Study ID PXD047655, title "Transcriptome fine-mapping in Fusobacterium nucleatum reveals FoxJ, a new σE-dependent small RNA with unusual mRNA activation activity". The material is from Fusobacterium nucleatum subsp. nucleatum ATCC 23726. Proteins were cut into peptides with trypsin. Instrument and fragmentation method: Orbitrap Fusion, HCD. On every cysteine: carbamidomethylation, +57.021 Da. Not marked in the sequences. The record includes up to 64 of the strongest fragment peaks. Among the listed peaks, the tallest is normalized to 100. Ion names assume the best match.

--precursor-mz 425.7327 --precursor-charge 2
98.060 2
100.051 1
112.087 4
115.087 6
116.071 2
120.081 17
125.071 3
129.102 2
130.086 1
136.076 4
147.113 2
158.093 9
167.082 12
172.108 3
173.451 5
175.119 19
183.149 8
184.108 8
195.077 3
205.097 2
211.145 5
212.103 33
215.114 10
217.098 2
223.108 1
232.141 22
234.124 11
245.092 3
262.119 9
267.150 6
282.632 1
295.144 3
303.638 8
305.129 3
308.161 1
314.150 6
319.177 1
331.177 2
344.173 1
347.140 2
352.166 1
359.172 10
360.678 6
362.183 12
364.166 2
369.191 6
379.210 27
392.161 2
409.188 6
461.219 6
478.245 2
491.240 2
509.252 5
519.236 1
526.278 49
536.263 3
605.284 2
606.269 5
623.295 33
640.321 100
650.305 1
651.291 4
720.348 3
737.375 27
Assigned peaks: {"175.12": "y_1", "232.14": "y_2", "379.21": "y_3", "526.28": "y_4", "640.32": "y_5", "737.38": "y_6", "369.19": "y_6++", "211.15": "b_2", "158.09": "y_1-NH3", "215.11": "y_2-NH3", "362.18": "y_3-NH3", "509.25": "y_4-NH3", "623.30": "y_5-NH3", "720.35": "y_6-NH3", "360.68": "y_6-NH3++", "308.16": "b_3-NH3", "183.15": "a_2", "184.11": "PN-CO internal", "205.10": "FG internal", "212.10": "PN internal", "234.12": "NF-CO internal", "262.12": "NF internal", "267.15": "FF-CO internal", "295.14": "FF internal", "352.17": "FFG internal", "359.17": "PNF internal", "409.19": "NFF internal", "112.09": "immonium R-NH3", "120.08": "immonium F"}
Rank 1: LPNFFGR (confidence 0.99)
Chemical formula: C41H59N11O9
Mass error: +1.3 ppm
Cleavages seen: 6 of 6
Measured neutral mass: 849.451 Da
Residues the ladder does not order: none